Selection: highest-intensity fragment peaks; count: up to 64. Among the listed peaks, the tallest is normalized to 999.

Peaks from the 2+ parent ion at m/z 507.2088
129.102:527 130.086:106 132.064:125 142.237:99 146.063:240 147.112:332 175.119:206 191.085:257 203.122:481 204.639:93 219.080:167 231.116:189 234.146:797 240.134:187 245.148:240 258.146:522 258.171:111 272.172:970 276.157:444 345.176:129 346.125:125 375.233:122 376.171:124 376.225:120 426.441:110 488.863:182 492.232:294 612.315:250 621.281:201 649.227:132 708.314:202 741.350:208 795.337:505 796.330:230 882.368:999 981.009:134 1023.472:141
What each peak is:
147.112,y1
234.146,y2
492.232,y4
621.281,y5
708.314,y6
795.337,y7
882.368,y8
219.080,b2
129.102,y1-H2O
130.086,y1-NH3
345.176,y3-H2O
191.085,a2
346.125,int(SEE)
Potential peptides:
  MSSSEEESK	0.99
Monoisotopic mass: 1012.4019 Da
Precursor mass error: +1.1 ppm
Intensity explained: 45%
Bonds covered: 7 of 8
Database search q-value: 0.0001
From protein: Tyrosine--tRNA ligase, cytoplasmic (YARS1, P54577)
Protein's organism: Homo sapiens
Precursor neutral mass: 1012.403 Da
Order not shown by the fragments: none

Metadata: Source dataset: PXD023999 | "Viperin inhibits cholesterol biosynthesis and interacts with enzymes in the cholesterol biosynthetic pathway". The sample is from Homo sapiens. The study asks how the antiviral protein viperin affects cholesterol biosynthesis and which proteins it binds. FLAG-tagged viperin or empty vector was expressed in HEK293T cells, and anti-FLAG immunoprecipitates were analysed by label-free proteomics in triplicate to define the viperin interactome. Sample conditions: strain: HEK293T; material: cells; genotype: 3x-FLAG-viperin overexpression; treatment: anti-FLAG pull-down; extract: anti-FLAG immunoprecipitation. Protease for the digest: trypsin. Fragmentation: HCD; instrument: Orbitrap Fusion.